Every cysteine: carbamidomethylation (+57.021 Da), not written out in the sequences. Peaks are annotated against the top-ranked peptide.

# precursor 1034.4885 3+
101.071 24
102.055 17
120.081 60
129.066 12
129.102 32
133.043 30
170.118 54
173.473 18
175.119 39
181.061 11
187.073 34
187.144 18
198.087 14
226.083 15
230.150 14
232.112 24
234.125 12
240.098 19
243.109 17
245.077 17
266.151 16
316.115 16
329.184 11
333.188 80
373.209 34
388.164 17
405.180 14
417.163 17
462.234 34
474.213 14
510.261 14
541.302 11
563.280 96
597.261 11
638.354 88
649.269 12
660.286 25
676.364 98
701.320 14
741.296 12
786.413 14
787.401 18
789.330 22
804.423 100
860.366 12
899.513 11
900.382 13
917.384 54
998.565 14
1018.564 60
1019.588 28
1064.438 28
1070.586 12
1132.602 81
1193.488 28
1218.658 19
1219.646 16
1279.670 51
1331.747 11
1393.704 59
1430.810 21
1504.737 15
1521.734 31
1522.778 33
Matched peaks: y_1 +R 175.12, y_3 +GT 333.19, y_4 +E 462.23, y_5 +T 563.28, y_6 +L 676.36, y_7 +Q 804.42, y_8 +K[hydroxyisobutyryl] 1018.56, y_9 +N 1132.60, y_10 +F 1279.67, y_11 +N 1393.70, b_2 +AD 187.07, b_3 +E 316.12, b_4 +T 417.16, b_6 +KD 660.29, b_7 +E 789.33, b_8 +Q 917.38, b_9 +F 1064.44, b_10 +E 1193.49, b_10²⁺ 597.26, b_12²⁺ +QC 741.30, y_7-H2O 786.41, y_7-NH3 787.40, y_12-NH3 1504.74, TK internal 230.15, QN internal 243.11, DE internal 245.08, NK[hydroxyisobutyryl] internal 329.18, QCV internal 388.16, EQF internal 405.18, Q immonium 101.07, E immonium 102.06, F immonium 120.08, C(cam) immonium 133.04
Likeliest peptide: ADETKDEQFEQCVQNFNK[hydroxyisobutyryl]QLTEGTR
Match confidence: 0.90
Modified residues: hydroxyisobutyrylation on K18; Elemental formula: C129H201N37O50S; Theoretical neutral mass: 3100.4044 Da; Explained intensity: 65%; Cleavages seen: 19 of 24; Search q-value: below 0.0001; Protein: Myc box-dependent-interacting protein 1 (Bin1, O08539); Precursor neutral mass: 3100.444 Da; Residues the ladder does not order: A1-D2, K5-D6, Q11-C12, V13-Q14, G23-T24

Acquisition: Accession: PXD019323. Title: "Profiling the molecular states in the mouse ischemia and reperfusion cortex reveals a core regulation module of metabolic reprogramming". The sample was taken from Mus musculus. Protease used: trypsin. Fragmentation: HCD; instrument: Q Exactive Plus.